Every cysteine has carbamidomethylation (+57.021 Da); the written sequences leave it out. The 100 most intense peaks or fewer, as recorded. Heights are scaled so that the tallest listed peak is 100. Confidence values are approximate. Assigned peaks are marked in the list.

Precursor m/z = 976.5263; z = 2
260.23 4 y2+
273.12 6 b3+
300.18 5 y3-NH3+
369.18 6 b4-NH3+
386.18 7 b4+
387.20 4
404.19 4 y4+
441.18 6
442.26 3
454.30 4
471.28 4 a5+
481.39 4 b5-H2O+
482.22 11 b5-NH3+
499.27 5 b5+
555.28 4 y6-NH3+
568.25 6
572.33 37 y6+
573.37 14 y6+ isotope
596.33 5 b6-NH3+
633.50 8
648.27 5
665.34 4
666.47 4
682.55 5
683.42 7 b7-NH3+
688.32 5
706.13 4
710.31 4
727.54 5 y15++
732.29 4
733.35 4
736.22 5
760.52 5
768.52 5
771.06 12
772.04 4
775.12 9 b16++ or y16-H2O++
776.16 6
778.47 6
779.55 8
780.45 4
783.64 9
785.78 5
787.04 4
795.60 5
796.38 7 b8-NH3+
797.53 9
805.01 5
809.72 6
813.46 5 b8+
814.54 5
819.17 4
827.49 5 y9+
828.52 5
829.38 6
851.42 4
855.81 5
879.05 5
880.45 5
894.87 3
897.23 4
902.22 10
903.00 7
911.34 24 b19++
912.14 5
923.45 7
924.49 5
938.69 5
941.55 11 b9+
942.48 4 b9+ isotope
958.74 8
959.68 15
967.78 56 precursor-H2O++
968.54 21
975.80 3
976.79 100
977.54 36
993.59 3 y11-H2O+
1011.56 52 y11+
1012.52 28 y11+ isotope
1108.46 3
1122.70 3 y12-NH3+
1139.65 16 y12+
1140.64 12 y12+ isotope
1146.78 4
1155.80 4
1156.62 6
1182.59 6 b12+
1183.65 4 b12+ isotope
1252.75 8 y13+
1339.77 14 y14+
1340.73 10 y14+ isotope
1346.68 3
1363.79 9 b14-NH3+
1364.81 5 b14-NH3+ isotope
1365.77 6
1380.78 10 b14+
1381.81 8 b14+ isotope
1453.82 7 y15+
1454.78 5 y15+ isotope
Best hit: QGSLINSLKPSGPTPASGQL
Certainty: 99%
Next best: -
Modified residues: none
Molecular formula: C84H142N24O29
Mass error: +0.3 ppm
Share of listed intensity explained: 49%
Cleavages seen: 13 of 19
Protein match: Nuclear pore complex protein Nup214 (NUP214, P35658)
Protein's organism: Homo sapiens
Neutral mass: 1951.038 Da
Cleavage: one end was not made by the enzyme
Order taken from the database: Q1-S3, P10-S11, P13-T14, P15-A16, S17-G18

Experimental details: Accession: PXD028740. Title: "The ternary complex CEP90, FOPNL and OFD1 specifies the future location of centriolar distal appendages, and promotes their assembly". Species: Homo sapiens. Recorded for this sample: strain: HEK293 Flp-In T-REx; material: centrosome-nucleus complexes; extract: streptavidin pull-down (BioID). Enzyme used for proteolysis: trypsin. Tandem mass spectra were obtained on Orbitrap Fusion by means of CID fragmentation. Fragments were measured at unit resolution, so match them within 0.5 m/z.